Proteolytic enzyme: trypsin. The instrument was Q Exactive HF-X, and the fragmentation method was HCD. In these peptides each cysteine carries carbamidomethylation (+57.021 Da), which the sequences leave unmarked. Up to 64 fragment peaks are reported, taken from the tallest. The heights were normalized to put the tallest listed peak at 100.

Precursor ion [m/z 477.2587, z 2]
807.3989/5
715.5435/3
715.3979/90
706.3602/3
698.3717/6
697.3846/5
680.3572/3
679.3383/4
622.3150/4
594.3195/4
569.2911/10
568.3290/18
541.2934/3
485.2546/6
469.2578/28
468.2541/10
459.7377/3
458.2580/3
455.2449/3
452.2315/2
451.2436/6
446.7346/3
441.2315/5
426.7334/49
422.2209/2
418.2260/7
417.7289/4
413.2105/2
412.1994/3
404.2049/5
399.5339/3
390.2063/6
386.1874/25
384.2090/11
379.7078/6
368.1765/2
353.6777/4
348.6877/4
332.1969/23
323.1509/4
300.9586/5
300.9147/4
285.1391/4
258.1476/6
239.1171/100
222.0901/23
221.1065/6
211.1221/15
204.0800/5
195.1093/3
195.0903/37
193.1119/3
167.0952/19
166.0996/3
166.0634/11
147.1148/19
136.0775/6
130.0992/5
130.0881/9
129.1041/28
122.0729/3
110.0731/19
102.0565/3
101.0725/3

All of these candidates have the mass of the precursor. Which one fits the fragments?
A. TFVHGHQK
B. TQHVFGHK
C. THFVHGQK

Select C (THFVHGQK). b and y ions matched to peaks: 7 for A, 4 for B and 13 for C.

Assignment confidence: 99%
Marked peaks: {"239.12": "b2", "715.40": "y6", "426.73": "y7²⁺", "195.09": "int. HG", "129.10": "y1-H2O", "469.26": "y4", "386.19": "b3", "332.20": "y3", "110.07": "imm(H)", "167.10": "int. HG-CO", "147.11": "y1", "568.33": "y5", "211.12": "a2", "384.21": "int. HFV", "468.25": "precursor-H2O²⁺", "130.09": "y1-NH3", "221.11": "b2-H2O", "258.15": "y2-NH3", "485.25": "b4", "698.37": "y6-NH3", "451.24": "y4-H2O", "404.20": "b7²⁺", "441.23": "int. FVHG", "807.40": "b7", "285.14": "int. HF", "622.32": "b5", "679.34": "b6", "594.32": "a5", "323.15": "int. HGQ", "101.07": "imm(Q)", "452.23": "y4-NH3", "422.22": "int. VHGQ", "368.18": "b3-H2O"}